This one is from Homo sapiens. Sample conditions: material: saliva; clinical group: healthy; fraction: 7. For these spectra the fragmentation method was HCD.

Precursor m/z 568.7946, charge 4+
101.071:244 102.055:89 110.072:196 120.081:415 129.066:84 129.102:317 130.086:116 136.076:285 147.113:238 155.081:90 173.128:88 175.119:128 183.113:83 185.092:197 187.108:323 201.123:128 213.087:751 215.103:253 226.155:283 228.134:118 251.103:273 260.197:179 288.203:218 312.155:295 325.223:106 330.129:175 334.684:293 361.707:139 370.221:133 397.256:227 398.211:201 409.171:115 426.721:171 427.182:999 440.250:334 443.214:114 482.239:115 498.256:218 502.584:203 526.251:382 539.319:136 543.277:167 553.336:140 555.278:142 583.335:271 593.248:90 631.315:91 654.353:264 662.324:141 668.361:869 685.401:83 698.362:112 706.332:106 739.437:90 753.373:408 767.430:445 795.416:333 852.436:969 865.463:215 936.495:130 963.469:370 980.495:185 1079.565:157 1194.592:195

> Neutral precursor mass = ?
Taking the proton mass 1.00728 off the m/z and then multiplying by 4 gives 2271.149 Da.

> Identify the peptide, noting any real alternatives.
PKVDIDVPDVN[Deamidated]VQGPDWHLK (secure)

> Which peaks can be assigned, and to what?
147.11: y1, 260.20: y2, 397.26: y3, 583.34: y4, 698.36: y5, 795.42: y6, 398.21: y6++, 852.44: y7, 426.72: y7++, 980.50: y8, 1079.57: y9, 1194.59: y10, 753.37: y13++, 502.58: y13+++, 226.16: b2, 325.22: b3, 440.25: b4, 553.34: b5, 668.36: b6, 334.68: b6++, 767.43: b7, 129.10: y1-H2O, 130.09: y1-NH3, 963.47: y8-NH3, 482.24: y8-NH3++, 739.44: a7, 155.08: internal-GP, 185.09: internal-PD-CO, 187.11: internal-VD-CO, 213.09: internal-PD, 215.10: internal-VD, 228.13: internal-VQ, 312.16: internal-DVP, 330.13: internal-DVN[Deamidated], 427.18: internal-DVPD, 443.21: internal-VDID, 526.25: internal-PDVN[Deamidated]V, 101.07: immonium Q, 110.07: immonium H

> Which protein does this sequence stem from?
Neuroblast differentiation-associated protein AHNAK (AHNAK, Q09666), residues 2874 to 2893.

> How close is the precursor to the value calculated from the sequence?
Computed m/z 568.7957, giving -1.9 ppm error.